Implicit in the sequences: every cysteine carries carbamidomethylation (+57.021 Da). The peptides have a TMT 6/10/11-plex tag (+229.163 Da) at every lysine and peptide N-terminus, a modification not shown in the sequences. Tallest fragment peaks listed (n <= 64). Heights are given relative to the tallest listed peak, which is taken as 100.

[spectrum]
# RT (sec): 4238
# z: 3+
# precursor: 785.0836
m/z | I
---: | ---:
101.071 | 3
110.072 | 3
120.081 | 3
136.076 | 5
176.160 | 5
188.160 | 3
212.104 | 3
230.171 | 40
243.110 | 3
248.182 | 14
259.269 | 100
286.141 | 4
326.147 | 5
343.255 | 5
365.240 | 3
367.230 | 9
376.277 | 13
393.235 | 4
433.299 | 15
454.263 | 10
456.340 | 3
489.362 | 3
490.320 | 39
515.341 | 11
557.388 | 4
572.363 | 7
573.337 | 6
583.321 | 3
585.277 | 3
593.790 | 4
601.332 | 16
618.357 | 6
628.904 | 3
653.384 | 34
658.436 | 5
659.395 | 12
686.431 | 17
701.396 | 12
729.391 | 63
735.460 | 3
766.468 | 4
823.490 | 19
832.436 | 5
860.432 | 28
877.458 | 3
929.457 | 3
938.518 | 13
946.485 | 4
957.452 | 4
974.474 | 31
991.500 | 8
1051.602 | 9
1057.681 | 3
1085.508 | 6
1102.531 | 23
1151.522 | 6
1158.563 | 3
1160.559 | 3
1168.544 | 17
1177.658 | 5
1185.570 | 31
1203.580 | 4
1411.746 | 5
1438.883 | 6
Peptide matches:
* HSFQMNQTVLDGLYGGK - confident, 99%
Mods: only the fixed ones
Molecular formula: C99[13C]8H167N25[15N]2O30S
Monoisotopic mass: 2352.2302 Da
Precursor error: -0.5 ppm
Matched intensity: 62%
Backbone bonds with an ion: 16 of 16
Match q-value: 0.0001
Protein's organism: Bacillus subtilis
Measured neutral mass: 2352.229 Da
Order not fixed by the main ion series: none
Ion assignments: y(1) at 376.277, y(2) at 433.299, y(3) at 490.320, y(4) at 653.384, y(5) at 766.468, y(6) at 823.490, y(7) at 938.518, y(8) at 1051.602, b(1) at 367.230, b(2) at 454.263, b(3) at 601.332, b(4) at 729.391, b(5) at 860.432, b(6) at 974.474, b(7) at 1102.531, b(8) at 1203.580, b(3)-H2O at 583.321, b(6)-NH3 at 957.452, b(7)-NH3 at 1085.508, b(8)-H2O at 1185.570, a(3) at 573.337, a(4) at 701.396, a(5) at 832.436, a(6) at 946.485, internal NQ at 243.110, internal LDG at 286.141, Q immonium at 101.071, H immonium at 110.072, F immonium at 120.081, Y immonium at 136.076, whole tag at 230.171

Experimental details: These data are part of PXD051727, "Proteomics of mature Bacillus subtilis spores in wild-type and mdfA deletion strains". Taxonomy: Bacillus subtilis PY79. Conditions of this sample: strain: PY79; material: mature spores; extract: high pH reversed-phase peptide fraction; fraction: 6. Digestion protease: trypsin. Instrument: Orbitrap Fusion.